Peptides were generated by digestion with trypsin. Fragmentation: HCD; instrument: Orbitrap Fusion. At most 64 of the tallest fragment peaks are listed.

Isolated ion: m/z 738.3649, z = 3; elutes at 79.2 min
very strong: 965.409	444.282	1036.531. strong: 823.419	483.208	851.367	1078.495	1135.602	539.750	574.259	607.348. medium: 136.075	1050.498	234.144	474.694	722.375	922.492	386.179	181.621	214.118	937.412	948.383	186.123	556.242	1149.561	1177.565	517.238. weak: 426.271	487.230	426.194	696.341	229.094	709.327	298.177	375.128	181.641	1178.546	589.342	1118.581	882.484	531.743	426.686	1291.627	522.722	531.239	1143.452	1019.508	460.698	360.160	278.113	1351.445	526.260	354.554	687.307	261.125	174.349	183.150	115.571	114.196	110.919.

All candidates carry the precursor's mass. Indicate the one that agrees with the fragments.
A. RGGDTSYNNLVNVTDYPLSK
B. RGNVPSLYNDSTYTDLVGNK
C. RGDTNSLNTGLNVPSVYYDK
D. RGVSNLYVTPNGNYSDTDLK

A; RGGDTSYNNLVNVTDYPLSK.

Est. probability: 99%
Fragment annotation: {"136.075": "imm(Y)", "186.123": "VN-CO internal", "214.118": "VN internal", "229.094": "NN internal", "234.144": "y(2)", "261.125": "YP internal", "278.113": "YN internal", "298.177": "PLS internal", "360.160": "b(7)-H2O²⁺", "386.179": "b(4)", "426.271": "y(4)-H2O", "444.282": "y(4)", "474.694": "b(9)-NH3²⁺", "483.208": "b(9)²⁺", "487.230": "b(5)", "531.239": "b(10)-NH3²⁺", "531.743": "b(10)-NH3²⁺ 13C", "539.750": "b(10)²⁺", "556.242": "b(6)-H2O", "574.259": "b(6)", "589.342": "y(5)-H2O", "607.348": "y(5)", "722.375": "y(6)", "823.419": "y(7)", "851.367": "b(8)", "922.492": "y(8)", "937.412": "a(9)", "948.383": "b(9)-NH3", "965.409": "b(9)", "1019.508": "y(9)-NH3", "1036.531": "y(9)", "1050.498": "a(10)", "1078.495": "b(10)", "1118.581": "y(10)-NH3", "1135.602": "y(10)", "1149.561": "a(11)", "1177.565": "b(11)"}